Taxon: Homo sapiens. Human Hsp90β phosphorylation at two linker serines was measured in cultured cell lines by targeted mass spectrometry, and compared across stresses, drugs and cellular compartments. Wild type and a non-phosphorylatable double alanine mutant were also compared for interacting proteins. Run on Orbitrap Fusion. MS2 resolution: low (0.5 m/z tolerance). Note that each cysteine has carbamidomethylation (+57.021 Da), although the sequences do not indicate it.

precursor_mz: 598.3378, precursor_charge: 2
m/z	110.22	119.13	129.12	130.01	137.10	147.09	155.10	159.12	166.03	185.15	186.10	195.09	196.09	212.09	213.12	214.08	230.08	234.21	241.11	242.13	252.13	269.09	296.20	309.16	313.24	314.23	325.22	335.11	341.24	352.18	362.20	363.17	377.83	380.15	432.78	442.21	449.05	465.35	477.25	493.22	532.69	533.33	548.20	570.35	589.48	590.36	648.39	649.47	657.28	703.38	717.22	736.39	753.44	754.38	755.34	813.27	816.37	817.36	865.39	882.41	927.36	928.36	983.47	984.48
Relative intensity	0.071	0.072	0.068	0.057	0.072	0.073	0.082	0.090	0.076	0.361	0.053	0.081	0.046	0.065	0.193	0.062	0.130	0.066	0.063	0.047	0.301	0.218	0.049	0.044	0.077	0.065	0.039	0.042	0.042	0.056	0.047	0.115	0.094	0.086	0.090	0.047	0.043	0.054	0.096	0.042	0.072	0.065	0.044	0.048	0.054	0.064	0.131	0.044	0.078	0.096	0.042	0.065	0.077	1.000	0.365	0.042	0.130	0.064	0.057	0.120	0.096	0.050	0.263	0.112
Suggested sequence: VLTQPSQSAVR[Label:13C(6)15N(4)] - 99%
Formula: C44[13C]6H88N12[15N]4O17
Calculated mass: 1194.6596 Da
Error: +1.2 ppm
Backbone bonds with an ion: 5 of 10
Protein: Conserved oligomeric Golgi complex subunit 5 (COG5, Q9UP83)
Position in protein: 299-309
Measured neutral mass: 1194.661 Da
Fragment annotation: 570.35 [y5], 657.28 [y6], 754.38 [y7], 377.83 [y7^2], 882.41 [y8], 983.47 [y9], 213.12 [b2], 865.39 [y8-NH3], 432.78 [y8-H2O^2], 195.09 [b2-H2O], 296.20 [b3-H2O], 185.15 [a2 or y1], 755.34 [y7 isotope], 984.48 [y9 isotope]